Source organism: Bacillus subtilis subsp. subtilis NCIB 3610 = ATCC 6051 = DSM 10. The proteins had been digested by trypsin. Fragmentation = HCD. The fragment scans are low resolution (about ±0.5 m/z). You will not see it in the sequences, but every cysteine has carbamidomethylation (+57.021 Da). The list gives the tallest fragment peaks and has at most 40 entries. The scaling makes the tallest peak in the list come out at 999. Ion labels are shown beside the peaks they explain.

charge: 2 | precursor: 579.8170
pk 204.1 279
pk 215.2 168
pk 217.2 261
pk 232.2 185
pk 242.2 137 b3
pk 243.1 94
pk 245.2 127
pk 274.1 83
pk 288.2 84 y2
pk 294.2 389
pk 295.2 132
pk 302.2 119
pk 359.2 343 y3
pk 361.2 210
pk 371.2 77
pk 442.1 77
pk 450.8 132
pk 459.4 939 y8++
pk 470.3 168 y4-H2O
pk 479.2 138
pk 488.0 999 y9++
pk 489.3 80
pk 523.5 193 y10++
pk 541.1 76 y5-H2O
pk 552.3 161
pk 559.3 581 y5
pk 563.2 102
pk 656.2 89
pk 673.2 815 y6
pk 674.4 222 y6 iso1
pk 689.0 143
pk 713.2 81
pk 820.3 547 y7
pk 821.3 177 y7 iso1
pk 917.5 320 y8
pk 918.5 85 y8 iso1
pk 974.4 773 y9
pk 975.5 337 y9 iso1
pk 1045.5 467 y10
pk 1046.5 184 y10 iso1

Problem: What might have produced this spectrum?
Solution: IAGPFNAEALR
Match confidence: high
Alternatives: -

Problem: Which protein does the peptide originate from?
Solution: Bacillopeptidase F (bpr, P16397), residues 1068 to 1078.

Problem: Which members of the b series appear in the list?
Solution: b3.